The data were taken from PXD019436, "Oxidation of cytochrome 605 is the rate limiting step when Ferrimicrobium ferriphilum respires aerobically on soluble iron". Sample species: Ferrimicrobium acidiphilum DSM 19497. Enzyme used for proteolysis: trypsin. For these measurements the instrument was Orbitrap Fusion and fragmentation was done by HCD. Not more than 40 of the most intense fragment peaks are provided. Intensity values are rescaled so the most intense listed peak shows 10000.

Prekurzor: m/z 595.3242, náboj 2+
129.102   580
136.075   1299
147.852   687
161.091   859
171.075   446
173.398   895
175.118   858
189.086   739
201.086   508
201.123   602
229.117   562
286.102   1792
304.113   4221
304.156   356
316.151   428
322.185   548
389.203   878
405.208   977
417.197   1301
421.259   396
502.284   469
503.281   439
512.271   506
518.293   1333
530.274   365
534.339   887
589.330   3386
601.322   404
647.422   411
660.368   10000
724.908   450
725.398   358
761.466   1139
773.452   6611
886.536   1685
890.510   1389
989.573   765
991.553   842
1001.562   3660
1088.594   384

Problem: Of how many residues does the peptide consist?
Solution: It has 11 residues.

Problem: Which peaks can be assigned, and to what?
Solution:
- 161.091: a2
- 171.075: b2-18
- 175.118: y1
- 189.086: b2
- 201.123: int. N(deam)L-28
- 229.117: int. N(deam)L
- 286.102: b3-18
- 304.113: b3
- 316.151: int. SN(deam)L
- 389.203: a4
- 405.208: y3
- 417.197: b4
- 502.284: a5
- 512.271: b5-18
- 518.293: y4
- 530.274: b5
- 589.330: y5
- 601.322: b6
- 660.368: y6
- 773.452: y7
- 886.536: y8
- 1001.562: y9
- 1088.594: y10

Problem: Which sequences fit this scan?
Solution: TSN(deam)LLAALTER (secure, 99%)

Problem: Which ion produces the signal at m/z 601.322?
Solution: m/z: 601.322 | Ion: b6 | Description: the first 6 residues (TSNLLA), charge 1+

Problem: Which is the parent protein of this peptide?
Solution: Chromosome partition protein Smc (smc2, A0A0D8FWG2), residues 57 to 67.